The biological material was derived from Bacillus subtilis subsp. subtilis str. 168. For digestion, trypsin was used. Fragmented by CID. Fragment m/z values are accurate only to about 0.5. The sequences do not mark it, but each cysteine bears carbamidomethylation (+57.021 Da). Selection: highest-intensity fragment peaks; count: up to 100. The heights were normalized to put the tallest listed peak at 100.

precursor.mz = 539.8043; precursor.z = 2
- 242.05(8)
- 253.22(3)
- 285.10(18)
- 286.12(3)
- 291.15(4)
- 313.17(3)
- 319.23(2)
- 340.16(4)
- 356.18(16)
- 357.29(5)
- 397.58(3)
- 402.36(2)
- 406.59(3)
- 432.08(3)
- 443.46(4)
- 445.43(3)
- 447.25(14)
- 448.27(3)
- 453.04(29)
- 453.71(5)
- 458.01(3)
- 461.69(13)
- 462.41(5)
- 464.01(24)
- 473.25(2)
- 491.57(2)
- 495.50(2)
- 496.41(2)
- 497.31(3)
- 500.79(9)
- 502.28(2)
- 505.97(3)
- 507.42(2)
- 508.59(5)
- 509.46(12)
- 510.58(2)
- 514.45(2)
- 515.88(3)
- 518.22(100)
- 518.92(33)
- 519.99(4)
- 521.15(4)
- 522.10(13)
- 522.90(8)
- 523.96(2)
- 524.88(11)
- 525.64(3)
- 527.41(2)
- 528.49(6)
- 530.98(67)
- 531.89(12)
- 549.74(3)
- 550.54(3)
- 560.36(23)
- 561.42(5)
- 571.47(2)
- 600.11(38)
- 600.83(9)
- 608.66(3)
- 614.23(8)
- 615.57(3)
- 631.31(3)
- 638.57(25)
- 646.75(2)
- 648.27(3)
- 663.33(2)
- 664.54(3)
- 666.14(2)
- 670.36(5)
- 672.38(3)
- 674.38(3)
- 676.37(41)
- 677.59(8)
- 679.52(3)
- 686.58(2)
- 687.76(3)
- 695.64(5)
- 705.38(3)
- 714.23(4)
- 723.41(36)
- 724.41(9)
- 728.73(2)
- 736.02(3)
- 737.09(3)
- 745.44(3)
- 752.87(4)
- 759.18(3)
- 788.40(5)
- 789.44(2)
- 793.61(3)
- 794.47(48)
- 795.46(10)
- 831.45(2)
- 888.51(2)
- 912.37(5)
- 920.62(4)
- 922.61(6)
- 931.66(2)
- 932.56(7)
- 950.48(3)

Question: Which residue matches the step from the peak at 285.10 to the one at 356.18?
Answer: Spacing 71.08 -> alanine (A), residue mass 71.04.

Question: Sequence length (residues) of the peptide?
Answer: Residue count: 9.

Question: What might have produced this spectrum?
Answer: [+43.0058]-LQAYIRSGK (good)

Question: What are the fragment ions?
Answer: 291.15 y3; 447.25 y4; 560.36 y5; 723.41 y6; 794.47 y7; 461.69 y8^2; 285.10 b2; 356.18 b3; 788.40 b6; 932.56 b8; 705.38 y6-H2O; 530.98 parent-H2O^2; 357.29 b3 13C; 448.27 y4 13C; 561.42 y5 13C; 724.41 y6 13C; 789.44 b6 13C; 795.46 y7 13C